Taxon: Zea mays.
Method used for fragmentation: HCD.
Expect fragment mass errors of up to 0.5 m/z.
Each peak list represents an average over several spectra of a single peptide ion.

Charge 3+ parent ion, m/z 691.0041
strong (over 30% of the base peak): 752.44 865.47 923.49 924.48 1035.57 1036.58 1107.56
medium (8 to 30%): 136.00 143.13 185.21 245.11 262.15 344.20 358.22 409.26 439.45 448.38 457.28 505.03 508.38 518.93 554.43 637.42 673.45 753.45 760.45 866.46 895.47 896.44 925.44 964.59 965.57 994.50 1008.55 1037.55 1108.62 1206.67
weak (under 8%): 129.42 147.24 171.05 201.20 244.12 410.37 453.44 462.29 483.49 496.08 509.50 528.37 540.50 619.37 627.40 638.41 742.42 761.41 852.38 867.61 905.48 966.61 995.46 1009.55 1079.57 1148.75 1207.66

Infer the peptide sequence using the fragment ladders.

In neutral form, the 3+ precursor at m/z 691.0041 has a mass of 2069.990 Da.

y ions read from the C-terminal end; the starting point is water plus a proton (19.018):
y1 147.24: +128.22 = K/Q
y2 262.15: +114.91 = D
y3 409.26: +147.11 = F
y4 508.38: +99.12 = V
y5 637.42: +129.04 = E
y6 752.44: +115.02 = D
y7 865.47: +113.03 = L/I
y8 964.59: +99.12 = V
y9 1035.57: +70.98 = A
y10 1148.75: +113.18 = L/I
Gap from the last y ion to MH+: 922.25 = a gap, not read here

b ladder (N-terminus first), start = proton (1.007):
b? 673.45: +672.44 = a gap, not read here
b? 760.45: +87.00 = S
b? 923.49: +163.04 = Y
b? 1036.58: +113.09 = L/I
b? 1107.56: +70.98 = A
b? 1206.67: +99.11 = V

These steps get as far as <672.44>SYLAVLDEVFD(K/Q), leaving the gaps open. Read L as L or I.

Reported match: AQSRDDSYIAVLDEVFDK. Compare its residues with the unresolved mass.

- AQSRDD: calculated 672.283, observed 672.44
Its calculated mass is 2069.991 Da, and the precursor gives 2069.990.

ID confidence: high
Fragment assignments: 923.49 [b8] | 865.47 [y7] | 752.44 [y6] | 1107.56 [b10] | 1036.58 [b9] | 1035.57 [y9] | 924.48 [b8 iso1] | 964.59 [y8] | 409.26 [y3] | 895.47 [a8] | 760.45 [b7] | 866.46 [y7 iso1] | 637.42 [y5] | 262.15 [y2] | 1108.62 [b10 iso1] | 753.45 [y6 iso1] | 508.38 [y4] | 965.57 [y8 iso1] | 673.45 [b6] | 1037.55 [b9 iso1] | 245.11 [y2-NH3] | 1206.67 [b11] | 554.43 [b10 2+] | 742.42 [b7-H2O] | 147.24 [y1] | 462.29 [b8 2+] | 761.41 [b7 iso1] | 410.37 [y3 iso1] | 619.37 [y5-H2O] | 509.50 [y4 iso1] | 638.41 [y5 iso1] | 1148.75 [y10] | 1207.66 [b11 iso1] | 244.12 [y2-H2O]